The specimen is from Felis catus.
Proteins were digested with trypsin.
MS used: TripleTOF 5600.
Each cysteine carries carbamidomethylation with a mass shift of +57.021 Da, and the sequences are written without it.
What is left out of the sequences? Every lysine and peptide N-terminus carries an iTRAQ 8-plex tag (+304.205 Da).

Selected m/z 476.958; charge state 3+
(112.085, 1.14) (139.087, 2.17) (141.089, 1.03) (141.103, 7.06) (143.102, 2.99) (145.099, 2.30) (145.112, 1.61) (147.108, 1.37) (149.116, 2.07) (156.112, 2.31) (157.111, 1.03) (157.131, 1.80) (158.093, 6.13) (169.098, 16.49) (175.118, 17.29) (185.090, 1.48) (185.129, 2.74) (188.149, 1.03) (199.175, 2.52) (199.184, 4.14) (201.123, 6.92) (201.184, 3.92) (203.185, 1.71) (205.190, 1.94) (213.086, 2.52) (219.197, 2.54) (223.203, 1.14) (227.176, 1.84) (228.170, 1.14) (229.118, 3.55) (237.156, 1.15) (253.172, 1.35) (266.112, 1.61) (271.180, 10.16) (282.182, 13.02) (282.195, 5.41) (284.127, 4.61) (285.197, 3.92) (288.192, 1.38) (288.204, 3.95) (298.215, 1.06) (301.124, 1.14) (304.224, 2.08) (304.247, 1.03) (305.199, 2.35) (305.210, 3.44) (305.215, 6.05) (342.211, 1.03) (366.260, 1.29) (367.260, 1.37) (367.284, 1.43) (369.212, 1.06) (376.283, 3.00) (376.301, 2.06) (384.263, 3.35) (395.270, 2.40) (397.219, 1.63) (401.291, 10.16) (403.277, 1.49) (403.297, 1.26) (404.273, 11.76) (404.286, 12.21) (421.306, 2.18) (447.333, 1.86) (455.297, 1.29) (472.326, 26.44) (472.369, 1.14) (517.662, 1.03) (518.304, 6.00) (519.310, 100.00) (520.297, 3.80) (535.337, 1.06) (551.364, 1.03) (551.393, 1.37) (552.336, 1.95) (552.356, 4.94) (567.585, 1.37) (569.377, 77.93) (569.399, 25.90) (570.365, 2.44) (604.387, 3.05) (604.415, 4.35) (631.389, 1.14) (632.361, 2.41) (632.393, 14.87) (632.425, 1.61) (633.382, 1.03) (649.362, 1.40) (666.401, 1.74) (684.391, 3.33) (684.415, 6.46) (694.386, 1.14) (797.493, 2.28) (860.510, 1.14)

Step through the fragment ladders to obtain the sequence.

The precursor is at m/z 476.958, its charge is 3+, and its neutral mass is 1427.852 Da.

y series | from C-terminus | start H2O + H+ (19.018):
y1 175.118: +156.100 = R
y2 288.204: +113.086 = L/I
y3 401.291: +113.087 = L/I
y4 472.326: +71.035 = A
y5 569.377: +97.051 = P
y6 684.415: +115.038 = D
y7 797.493: +113.078 = L/I
What is left from the last y ion to MH+: 631.37 = a gap that this step does not resolve

Starting from a proton (1.007), the b series reads from the N-terminus:
b1 404.286: +403.279 = V with the terminal +304.21
b2 519.310: +115.024 = D
b3 632.393: +113.083 = L/I
b5 860.510: +228.117 = tentatively D + L/I, or E + V, order unknown

Result: VDILDPALLR, 1427.865 Da (calculated). The masses do not tell L from I, so that choice is not read from the ladders.

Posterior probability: 0.99
Identified fragments: 175.118 is y1, 288.204 is y2, 401.291 is y3, 472.326 is y4, 569.377 is y5, 285.197 is y5++, 684.415 is y6, 797.493 is y7, 404.286 is b1, 519.310 is b2, 632.393 is b3, 860.510 is b5, 157.111 is y1-H2O, 158.093 is y1-NH3, 271.180 is y2-NH3, 384.263 is y3-NH3, 455.297 is y4-NH3, 552.356 is y5-NH3, 666.401 is y6-H2O, 376.283 is a1, 604.387 is a3, 141.103 is internal PA-CO, 169.098 is internal PA, 185.129 is internal AL, 201.123 is internal DI-CO, 213.086 is internal DP, 227.176 is internal IL, 229.118 is internal DI, 282.182 is internal PAL, 284.127 is internal DPA, 298.215 is internal ALL, 395.270 is internal PALL, 305.215 is tag ion